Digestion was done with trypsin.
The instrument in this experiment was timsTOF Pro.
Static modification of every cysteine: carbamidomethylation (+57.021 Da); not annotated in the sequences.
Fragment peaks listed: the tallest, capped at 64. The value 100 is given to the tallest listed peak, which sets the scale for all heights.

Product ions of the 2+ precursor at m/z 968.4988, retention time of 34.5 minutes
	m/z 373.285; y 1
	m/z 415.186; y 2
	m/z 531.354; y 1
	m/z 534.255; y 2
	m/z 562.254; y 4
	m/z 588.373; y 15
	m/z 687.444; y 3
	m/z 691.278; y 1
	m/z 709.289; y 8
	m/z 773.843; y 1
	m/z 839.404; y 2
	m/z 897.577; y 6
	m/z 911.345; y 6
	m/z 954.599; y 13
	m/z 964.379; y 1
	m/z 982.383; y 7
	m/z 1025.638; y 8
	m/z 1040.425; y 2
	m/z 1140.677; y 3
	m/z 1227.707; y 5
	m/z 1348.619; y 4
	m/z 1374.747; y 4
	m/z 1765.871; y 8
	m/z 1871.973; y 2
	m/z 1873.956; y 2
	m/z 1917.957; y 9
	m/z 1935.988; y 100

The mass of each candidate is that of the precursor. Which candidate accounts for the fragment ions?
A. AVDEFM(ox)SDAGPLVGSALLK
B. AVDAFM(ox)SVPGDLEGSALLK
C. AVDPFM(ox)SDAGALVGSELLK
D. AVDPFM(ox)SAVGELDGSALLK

Answer: A
The b and y ion matches total 17 for A, 5 for B, 2 for C and 5 for D.

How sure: 0.99
Identified fragments:
1935.988	precursor
588.373	y6
954.599	y10
709.289	b6
1025.638	y11
1765.871	y17
982.383	b9
911.345	b8
897.577	y9
1227.707	y13
1348.619	b13
562.254	b5
1374.747	y14
687.444	y7
1140.677	y12
534.255	a5
415.186	b4
964.379	b9-H2O
531.354	y5
691.278	b6-H2O
373.285	y3